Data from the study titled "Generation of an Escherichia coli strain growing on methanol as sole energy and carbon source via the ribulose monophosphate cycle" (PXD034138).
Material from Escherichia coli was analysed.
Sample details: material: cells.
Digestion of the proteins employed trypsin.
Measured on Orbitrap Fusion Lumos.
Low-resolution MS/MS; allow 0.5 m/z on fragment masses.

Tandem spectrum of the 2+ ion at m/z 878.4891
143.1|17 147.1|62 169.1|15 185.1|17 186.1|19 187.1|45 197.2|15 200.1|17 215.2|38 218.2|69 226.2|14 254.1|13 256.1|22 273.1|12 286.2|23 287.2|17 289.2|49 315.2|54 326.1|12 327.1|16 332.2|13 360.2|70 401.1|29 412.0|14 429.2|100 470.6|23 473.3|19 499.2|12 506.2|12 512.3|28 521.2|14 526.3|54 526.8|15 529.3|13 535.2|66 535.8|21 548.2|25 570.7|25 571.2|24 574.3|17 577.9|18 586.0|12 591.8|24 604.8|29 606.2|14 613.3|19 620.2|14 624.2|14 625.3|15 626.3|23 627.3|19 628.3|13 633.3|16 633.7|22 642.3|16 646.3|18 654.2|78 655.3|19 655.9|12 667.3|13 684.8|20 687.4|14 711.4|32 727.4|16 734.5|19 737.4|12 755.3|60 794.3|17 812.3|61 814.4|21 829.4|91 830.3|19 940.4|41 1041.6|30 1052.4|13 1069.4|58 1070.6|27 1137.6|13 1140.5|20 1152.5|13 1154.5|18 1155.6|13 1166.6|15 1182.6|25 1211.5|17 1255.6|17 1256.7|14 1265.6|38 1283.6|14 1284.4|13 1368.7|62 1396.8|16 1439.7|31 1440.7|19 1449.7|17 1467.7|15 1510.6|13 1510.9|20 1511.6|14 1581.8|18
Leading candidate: TGRNPQTGKEITIAAAK, near certain
Mods: none
Molecular formula: C74H130N24O25
Theoretical neutral mass: 1754.9639 Da
Precursor error: -0.1 ppm
Intensity explained: 47%
Backbone bonds with an ion: 14 of 16
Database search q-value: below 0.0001
Protein: DNA-binding protein HU-beta (hupB, P0ACF6)
Species: Escherichia coli
Residues the ladder does not order: T1-R3
Labelled peaks:
429.2 → b4
654.2 → b6
360.2 → y4
218.2 → y2
535.2 → b10++
147.1 → y1
812.3 → b8
755.3 → b7
1069.4 → b10
526.3 → b5
315.2 → b3
289.2 → y3
940.4 → b9
1265.6 → b12-H2O
1041.6 → a10
401.1 → a4
1070.6 → b10 13C
1182.6 → b11
626.3 → a6
655.3 → b6 13C
473.3 → y5
574.3 → y6
1255.6 → a12
200.1 → y2-H2O
794.3 → b8-H2O
1449.7 → b14-H2O
727.4 → a7
1396.8 → b13
1467.7 → b14
1283.6 → b12
687.4 → y7
737.4 → b7-H2O